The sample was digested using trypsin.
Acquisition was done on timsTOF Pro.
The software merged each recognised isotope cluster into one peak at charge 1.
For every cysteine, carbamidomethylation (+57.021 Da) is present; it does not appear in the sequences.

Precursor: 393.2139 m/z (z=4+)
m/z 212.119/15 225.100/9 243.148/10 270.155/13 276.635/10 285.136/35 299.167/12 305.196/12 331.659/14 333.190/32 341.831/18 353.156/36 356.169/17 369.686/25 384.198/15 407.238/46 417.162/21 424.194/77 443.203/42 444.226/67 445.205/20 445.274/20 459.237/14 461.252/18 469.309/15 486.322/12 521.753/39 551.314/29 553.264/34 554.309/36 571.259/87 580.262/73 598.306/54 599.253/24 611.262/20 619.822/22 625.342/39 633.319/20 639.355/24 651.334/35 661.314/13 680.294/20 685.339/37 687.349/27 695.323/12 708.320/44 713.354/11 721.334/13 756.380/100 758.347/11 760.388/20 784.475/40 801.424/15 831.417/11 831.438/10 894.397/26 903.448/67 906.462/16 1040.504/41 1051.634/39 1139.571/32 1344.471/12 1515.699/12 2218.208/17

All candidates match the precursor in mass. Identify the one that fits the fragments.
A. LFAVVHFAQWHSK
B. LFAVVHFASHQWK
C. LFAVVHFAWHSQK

LFAVVHFASHQWK (B).

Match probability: 99%
Explained peaks: 756.380: y6 | 424.194: internal ASHQ | 903.448: y7 | 444.226: y3-NH3 | 598.306: y4 | 407.238: internal AVVH | 443.203: internal HFAS | 1040.504: y8 | 685.339: y5 | 353.156: internal SHQ | 333.190: y2 | 1139.571: y9 | 369.686: y6-H2O++ | 619.822: y10++ | 461.252: y3 | 356.169: internal HFA | 243.148: b2-H2O